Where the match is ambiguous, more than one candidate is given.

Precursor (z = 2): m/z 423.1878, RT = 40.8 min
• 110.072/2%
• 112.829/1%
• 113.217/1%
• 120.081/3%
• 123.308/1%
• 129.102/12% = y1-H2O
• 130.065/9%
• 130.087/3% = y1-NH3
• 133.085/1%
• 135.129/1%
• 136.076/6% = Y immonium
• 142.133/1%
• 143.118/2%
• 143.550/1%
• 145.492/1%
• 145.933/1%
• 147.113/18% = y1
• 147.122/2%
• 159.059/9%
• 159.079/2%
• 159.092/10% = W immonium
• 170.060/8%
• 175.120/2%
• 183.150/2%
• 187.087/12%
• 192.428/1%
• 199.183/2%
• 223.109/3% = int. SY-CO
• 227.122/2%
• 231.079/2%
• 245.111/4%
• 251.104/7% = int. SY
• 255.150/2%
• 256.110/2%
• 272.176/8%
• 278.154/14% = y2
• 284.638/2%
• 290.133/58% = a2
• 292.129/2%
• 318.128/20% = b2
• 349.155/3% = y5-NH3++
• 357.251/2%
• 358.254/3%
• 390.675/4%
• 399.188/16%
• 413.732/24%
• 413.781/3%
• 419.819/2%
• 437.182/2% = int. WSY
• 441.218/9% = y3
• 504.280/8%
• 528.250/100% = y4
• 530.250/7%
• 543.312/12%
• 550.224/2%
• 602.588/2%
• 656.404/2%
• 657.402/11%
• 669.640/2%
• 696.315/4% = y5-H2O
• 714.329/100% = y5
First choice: MWSYMK
Chance of being right: 0.99
Mods: none
Chemical formula: C39H56N8O9S2
Precursor error: -0.1 ppm
Intensity explained: 66%
Backbone bonds with an ion: 5 of 5
Protein match: Glutamate receptor 3 (GRIA3, P42263)
Location: 702-707
Order not shown by the fragments: none

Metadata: The analysed material came from Homo sapiens. Digested with trypsin. The fragments were produced by HCD.